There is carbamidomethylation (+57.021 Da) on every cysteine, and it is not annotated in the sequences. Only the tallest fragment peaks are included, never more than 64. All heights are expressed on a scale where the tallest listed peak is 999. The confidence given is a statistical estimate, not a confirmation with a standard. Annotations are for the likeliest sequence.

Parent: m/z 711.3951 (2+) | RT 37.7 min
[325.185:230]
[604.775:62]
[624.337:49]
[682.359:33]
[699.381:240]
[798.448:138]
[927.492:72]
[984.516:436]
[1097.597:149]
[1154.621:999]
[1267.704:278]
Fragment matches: 325.19 is b4; 984.52 is y8; 1097.60 is y9; 1154.62 is y10
Plausible peptides: {"VAPGIETYM(ox)ILAK": "good, 90%"}
Calculated mass: 1420.7636 Da
Protein match: Pentatricopeptide repeat-containing protein At3g60960, mitochondrial (At3g60960, Q9LEX6)
Organism: Arabidopsis thaliana
Observed mass: 1420.776 Da
Order not fixed by the main ion series: V1-P3, E6-K13

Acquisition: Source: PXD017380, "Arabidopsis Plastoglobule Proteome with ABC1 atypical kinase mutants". Taxon: Arabidopsis thaliana. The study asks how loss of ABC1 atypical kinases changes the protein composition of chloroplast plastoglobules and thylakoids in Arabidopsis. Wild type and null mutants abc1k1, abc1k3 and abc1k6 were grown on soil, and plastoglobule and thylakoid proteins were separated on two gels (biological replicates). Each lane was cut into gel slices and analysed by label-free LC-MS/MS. The sample: strain: Col-0; time: 2.5 weeks growth; medium: soil, 16 hour photoperiod. The protease used was trypsin. Tandem mass spectra were obtained on Q Exactive.